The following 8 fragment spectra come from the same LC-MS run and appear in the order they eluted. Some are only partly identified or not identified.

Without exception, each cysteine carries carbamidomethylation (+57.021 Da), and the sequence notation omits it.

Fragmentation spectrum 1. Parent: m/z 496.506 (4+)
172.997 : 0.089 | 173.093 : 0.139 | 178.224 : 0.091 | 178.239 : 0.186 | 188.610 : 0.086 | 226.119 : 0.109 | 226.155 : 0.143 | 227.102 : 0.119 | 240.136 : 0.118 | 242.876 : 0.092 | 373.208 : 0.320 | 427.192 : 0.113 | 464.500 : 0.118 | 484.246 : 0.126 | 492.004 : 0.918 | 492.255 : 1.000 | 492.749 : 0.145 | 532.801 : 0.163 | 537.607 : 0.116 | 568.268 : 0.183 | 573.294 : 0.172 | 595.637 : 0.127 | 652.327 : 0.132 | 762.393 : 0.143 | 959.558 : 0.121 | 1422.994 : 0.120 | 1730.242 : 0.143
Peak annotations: none
Candidates: not identified

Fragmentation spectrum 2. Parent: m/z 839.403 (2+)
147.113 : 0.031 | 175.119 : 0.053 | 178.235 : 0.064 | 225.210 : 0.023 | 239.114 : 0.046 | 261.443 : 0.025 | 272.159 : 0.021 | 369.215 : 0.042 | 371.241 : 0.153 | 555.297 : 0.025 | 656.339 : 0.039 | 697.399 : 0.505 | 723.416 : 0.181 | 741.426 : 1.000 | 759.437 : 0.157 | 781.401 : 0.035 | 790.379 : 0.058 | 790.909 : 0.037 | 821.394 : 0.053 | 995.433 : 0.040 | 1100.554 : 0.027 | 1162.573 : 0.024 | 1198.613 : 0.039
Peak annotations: none
Candidates: unidentified

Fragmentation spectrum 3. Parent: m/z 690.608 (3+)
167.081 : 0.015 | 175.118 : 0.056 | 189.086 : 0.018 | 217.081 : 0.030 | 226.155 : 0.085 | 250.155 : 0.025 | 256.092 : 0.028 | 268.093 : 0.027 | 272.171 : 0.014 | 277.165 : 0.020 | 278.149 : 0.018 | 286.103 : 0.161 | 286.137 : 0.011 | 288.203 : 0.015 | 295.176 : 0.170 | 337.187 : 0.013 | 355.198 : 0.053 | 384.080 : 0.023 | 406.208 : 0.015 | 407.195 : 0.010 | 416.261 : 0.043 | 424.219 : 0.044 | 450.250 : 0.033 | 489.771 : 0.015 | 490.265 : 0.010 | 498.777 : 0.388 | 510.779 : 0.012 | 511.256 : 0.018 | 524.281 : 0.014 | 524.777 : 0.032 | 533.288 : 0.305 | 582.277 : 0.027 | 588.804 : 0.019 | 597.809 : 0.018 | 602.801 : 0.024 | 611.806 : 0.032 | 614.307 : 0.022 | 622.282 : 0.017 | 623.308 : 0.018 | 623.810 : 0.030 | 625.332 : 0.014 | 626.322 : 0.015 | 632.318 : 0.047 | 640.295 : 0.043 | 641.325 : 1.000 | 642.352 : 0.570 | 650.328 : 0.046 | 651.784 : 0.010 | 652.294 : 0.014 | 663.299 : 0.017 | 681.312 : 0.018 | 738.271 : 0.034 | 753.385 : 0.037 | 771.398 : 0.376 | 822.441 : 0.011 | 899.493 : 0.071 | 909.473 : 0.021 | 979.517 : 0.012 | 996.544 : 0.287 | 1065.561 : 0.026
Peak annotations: none
Candidates: none found

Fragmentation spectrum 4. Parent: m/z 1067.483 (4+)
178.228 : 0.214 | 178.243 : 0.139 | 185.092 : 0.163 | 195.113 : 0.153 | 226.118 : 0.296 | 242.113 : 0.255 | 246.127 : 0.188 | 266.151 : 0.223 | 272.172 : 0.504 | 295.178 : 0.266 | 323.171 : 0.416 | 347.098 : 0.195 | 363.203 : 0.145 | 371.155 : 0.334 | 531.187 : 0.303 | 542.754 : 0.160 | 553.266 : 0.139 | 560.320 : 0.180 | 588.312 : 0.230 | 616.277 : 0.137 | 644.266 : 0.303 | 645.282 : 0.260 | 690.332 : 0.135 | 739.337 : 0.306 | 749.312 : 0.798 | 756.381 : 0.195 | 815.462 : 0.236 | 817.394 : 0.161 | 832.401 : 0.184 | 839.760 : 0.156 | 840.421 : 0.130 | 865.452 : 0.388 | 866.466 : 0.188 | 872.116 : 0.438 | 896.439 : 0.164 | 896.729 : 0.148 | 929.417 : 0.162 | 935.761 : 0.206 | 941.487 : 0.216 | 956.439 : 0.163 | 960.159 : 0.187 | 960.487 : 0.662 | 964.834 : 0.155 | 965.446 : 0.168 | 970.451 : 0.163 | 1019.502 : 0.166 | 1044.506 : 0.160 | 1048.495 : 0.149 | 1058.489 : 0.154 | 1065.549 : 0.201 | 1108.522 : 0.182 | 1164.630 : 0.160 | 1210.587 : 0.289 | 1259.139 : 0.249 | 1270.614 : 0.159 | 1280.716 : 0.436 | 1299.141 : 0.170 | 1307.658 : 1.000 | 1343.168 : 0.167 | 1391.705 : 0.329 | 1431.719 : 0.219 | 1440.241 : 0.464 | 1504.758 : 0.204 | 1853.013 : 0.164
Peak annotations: none
Candidates: none found

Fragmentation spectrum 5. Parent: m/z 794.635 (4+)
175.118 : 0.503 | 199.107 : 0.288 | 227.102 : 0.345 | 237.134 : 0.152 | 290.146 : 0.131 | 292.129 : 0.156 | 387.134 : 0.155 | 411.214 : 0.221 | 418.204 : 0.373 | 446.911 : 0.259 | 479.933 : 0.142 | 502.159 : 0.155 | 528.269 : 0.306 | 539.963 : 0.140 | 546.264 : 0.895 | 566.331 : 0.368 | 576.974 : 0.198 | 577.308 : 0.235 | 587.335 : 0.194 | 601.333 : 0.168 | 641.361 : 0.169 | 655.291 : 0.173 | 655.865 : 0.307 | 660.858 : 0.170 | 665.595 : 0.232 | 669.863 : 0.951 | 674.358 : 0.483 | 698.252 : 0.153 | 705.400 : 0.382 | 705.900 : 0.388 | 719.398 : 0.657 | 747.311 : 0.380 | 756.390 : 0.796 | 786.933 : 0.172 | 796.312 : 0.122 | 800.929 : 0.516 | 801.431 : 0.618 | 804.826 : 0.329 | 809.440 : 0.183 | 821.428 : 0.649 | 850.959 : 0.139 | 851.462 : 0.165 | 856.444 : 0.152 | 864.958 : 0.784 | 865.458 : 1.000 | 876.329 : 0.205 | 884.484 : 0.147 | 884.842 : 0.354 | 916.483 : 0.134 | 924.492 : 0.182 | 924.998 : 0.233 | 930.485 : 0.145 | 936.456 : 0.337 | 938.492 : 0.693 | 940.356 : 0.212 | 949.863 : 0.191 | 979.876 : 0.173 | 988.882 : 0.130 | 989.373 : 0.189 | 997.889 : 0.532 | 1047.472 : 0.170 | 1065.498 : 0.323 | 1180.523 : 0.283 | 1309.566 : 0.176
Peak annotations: none
Candidates: unknown

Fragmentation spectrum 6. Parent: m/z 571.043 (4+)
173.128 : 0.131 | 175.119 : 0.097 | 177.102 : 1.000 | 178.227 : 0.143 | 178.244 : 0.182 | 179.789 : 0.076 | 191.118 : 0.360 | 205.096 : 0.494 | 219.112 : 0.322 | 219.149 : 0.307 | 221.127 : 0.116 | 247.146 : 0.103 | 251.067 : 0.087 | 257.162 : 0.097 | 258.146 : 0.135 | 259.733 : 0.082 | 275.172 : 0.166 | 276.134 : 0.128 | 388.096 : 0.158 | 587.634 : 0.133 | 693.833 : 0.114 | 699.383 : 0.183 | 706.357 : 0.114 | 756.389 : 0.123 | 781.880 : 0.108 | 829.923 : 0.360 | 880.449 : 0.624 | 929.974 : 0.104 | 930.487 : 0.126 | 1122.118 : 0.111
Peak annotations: none
Candidates: no peptide assigned

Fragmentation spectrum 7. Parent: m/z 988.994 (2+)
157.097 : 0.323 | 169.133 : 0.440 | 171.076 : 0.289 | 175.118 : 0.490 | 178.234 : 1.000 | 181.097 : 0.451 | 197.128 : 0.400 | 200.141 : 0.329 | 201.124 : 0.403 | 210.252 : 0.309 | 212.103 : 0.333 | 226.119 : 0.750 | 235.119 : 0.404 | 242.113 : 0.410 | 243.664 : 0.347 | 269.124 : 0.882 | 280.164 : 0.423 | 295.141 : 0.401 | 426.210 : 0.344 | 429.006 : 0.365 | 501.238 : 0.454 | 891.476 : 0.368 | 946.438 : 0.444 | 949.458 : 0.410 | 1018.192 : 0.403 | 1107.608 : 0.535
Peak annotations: none
Candidates: unassigned

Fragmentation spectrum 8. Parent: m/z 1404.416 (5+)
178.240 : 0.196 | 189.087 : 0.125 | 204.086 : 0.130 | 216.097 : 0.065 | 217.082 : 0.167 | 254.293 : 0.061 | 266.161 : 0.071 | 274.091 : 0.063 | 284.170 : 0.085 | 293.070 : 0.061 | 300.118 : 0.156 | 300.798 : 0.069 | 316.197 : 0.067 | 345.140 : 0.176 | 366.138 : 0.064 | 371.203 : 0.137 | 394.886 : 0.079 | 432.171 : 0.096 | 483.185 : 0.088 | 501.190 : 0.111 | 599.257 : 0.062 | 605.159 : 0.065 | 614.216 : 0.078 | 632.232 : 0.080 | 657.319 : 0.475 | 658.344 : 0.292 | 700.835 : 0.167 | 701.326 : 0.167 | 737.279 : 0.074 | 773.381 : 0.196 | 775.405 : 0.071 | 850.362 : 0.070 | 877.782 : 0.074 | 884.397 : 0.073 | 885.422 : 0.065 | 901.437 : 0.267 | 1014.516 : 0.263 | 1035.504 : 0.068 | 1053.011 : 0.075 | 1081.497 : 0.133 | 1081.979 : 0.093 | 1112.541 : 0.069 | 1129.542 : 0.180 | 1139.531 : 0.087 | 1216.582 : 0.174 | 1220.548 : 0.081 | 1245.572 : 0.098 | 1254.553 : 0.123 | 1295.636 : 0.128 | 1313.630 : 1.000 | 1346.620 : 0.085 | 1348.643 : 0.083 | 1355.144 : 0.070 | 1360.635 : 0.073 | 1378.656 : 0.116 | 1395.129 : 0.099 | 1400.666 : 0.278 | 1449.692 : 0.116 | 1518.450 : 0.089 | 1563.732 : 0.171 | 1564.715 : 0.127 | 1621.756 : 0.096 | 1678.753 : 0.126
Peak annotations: none
Candidates: not identified

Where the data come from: Derived from Mus musculus. Recorded for this sample: strain: C57; material: sensorimotor cortex homogenate; treatment: alpha-synuclein preformed fibrils; time: 3 months post-injection; extract: phosphopeptide enrichment (PolyMAC). Peptides were produced with trypsin as the protease. Fragment spectra were generated by HCD and measured on Orbitrap Fusion Lumos.